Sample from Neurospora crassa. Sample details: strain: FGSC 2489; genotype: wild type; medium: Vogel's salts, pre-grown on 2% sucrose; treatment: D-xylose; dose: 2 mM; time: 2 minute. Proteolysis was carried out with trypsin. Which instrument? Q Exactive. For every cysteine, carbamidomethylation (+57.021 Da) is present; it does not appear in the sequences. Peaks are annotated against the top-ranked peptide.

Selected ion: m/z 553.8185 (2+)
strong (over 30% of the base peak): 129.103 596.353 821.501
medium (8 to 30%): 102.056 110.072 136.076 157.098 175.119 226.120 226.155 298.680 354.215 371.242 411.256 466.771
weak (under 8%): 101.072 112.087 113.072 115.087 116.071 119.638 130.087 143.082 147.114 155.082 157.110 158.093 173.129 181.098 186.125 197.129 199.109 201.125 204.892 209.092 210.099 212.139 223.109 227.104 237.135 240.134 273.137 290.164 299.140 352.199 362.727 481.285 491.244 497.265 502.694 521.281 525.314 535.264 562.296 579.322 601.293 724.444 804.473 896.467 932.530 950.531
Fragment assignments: 175.119 y1; 371.242 y3; 596.353 y5; 298.680 y5^2; 724.444 y6; 362.727 y6^2; 821.501 y7; 411.256 y7^2; 950.531 y8; 525.314 y9^2; 157.098 b2; 932.530 b9; 466.771 b9^2; 157.110 y1-18; 158.093 y1-17; 354.215 y3-17; 579.322 y5-17; 290.164 y5-17^2; 804.473 y7-17; 129.103 a2; 197.129 internal-PV; 199.109 internal-EP-28; 209.092 internal-EP-18; 226.120 internal-PQ; 226.155 internal-PK; 227.104 internal-EP; 101.072 immonium Q; 102.056 immonium E; 112.087 immonium R-17
Peptide call: GVEPKPQPVR (0.99)
Modified residues: none; Formula: C49H83N15O14; Monoisotopic mass: 1105.6244 Da; Mass error: -1.8 ppm; Bond coverage: 7 of 9; Species: Neurospora crassa; Order taken from the database: P6-Q7, P8-V9